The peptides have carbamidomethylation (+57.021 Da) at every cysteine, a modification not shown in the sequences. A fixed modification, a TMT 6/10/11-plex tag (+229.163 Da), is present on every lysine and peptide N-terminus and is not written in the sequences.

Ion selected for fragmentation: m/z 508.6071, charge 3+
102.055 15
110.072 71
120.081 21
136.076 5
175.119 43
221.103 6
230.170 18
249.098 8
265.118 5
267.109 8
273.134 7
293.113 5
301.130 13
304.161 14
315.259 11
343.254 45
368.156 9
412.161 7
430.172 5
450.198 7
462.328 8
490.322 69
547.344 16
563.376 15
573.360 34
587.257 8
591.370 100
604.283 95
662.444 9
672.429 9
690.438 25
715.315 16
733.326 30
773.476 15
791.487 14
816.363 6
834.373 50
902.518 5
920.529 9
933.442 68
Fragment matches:
* 175.119 = y1
* 304.161 = y2
* 604.283 = y4
* 733.326 = y5
* 834.373 = y6
* 933.442 = y7
* 343.254 = b1
* 490.322 = b2
* 591.370 = b3
* 690.438 = b4
* 791.487 = b5
* 920.529 = b6
* 450.198 = y3-NH3
* 587.257 = y4-NH3
* 715.315 = y5-H2O
* 816.363 = y6-H2O
* 573.360 = b3-H2O
* 672.429 = b4-H2O
* 773.476 = b5-H2O
* 902.518 = b6-H2O
* 315.259 = a1
* 462.328 = a2
* 563.376 = a3
* 662.444 = a4
* 249.098 = internal-EH-H2O
* 265.118 = internal-YE-CO
* 267.109 = internal-EH
* 273.134 = internal-HY-CO
* 293.113 = internal-YE
* 301.130 = internal-HY
* 368.156 = internal-TEH
* 412.161 = internal-EHY-H2O
* 430.172 = internal-EHY
* 102.055 = imm(E)
* 110.072 = imm(H)
* 120.081 = imm(F)
* 136.076 = imm(Y)
* 230.170 = tag ion
Peptide candidates: {"LFTVTEHYER": "confident"}
Mods: only the fixed ones
Theoretical neutral mass: 1522.7983 Da
Precursor error: +0.8 ppm
Backbone bonds with an ion: 8 of 9
Taxon: Staphylococcus aureus
Residues the ladder does not order: H7-Y8

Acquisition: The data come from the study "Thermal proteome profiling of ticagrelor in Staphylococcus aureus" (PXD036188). The biological source of the sample is Staphylococcus aureus. Recorded for this sample: tmt mix: ticagrelor doses and temperatures (2D thermal proteome profiling). The enzyme used for digestion was trypsin. The instrument used was Q Exactive.